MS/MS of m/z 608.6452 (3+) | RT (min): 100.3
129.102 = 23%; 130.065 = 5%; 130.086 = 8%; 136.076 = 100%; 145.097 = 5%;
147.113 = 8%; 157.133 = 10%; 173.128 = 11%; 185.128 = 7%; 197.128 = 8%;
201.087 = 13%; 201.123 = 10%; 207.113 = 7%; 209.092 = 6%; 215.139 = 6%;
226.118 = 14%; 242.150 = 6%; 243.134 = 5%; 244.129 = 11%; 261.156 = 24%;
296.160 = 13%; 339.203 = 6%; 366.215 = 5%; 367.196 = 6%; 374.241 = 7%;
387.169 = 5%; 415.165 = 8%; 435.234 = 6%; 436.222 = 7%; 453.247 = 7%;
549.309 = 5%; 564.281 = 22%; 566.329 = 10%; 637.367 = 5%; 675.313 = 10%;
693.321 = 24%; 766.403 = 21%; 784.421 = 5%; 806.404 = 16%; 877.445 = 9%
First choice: QIAASIAEYAIECSLNK
Chance of being right: 0.99
Precursor error: +0.1 ppm; Intensity explained: 83%; Cleavages seen: 9 of 16; Source protein: Acyl-CoA dehydrogenase (BG04_1995, A0A0B6A5I2); Location: 346-362; Protein's organism: Priestia megaterium; Neutral mass: 1822.914 Da
Peaks accounted for: {"129.102": "y1-H2O", "130.086": "y1-NH3", "136.076": "Imm-Y", "147.113": "y1", "157.133": "IA-CO internal", "173.128": "SI-CO internal", "185.128": "IA internal", "201.087": "AE internal", "201.123": "SI internal", "215.139": "IE-CO internal", "242.150": "b2", "243.134": "IE internal", "244.129": "y2-NH3", "261.156": "y2", "296.160": "b3-NH3", "366.215": "b4-H2O", "367.196": "b4-NH3", "374.241": "y3", "453.247": "b5-H2O", "564.281": "y5", "566.329": "b6-H2O", "637.367": "b7-H2O", "675.313": "y6-H2O", "693.321": "y6", "766.403": "b8-H2O", "784.421": "b8", "806.404": "y7", "877.445": "y8"}

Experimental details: Species: Priestia megaterium NBRC 15308 = ATCC 14581. Conditions of this sample: strain: NBRC 15308 (ATCC 14581). Cleaved with trypsin. What were the spectra measured on? Q Exactive.